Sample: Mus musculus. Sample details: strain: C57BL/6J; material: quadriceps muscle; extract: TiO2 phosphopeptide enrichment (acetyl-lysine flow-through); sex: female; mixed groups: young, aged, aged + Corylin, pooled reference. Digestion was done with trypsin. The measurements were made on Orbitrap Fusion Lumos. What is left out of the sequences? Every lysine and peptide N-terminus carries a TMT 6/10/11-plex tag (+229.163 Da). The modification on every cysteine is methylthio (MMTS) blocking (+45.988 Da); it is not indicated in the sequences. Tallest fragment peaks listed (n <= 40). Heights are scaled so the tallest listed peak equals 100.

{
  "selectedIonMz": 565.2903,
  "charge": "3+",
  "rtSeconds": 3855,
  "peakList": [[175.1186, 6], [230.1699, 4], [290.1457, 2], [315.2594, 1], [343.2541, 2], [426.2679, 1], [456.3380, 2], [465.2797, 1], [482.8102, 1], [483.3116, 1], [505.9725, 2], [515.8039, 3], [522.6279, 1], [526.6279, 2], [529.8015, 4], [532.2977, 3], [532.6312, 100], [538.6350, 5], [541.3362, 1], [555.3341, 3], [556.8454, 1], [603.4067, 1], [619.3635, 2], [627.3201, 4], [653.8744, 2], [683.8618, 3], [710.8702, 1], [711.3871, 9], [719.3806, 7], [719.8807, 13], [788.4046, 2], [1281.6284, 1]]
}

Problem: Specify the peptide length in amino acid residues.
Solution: Its length is 9 residues.

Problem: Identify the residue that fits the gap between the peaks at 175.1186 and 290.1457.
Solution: The gap amounts to 115.0271; the matching residue is aspartate (D) at residue mass 115.0269.

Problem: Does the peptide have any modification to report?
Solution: Yes. To be listed: phosphorylation on S7.

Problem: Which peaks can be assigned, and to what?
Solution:
- 175.1186: y1
- 290.1457: y2
- 343.2541: b1
- 456.3380: b2
- 603.4067: b3
- 555.3341: b5²⁺
- 619.3635: b6²⁺
- 627.3201: y8-H3PO4²⁺
- 653.8744: b7-H3PO4²⁺
- 711.3871: b8-H3PO4²⁺
- 315.2594: a1
- 532.6312: parent-H3PO4³⁺
- 230.1699: tag ion

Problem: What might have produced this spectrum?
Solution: ILFCKQS[Phospho]DR [99%]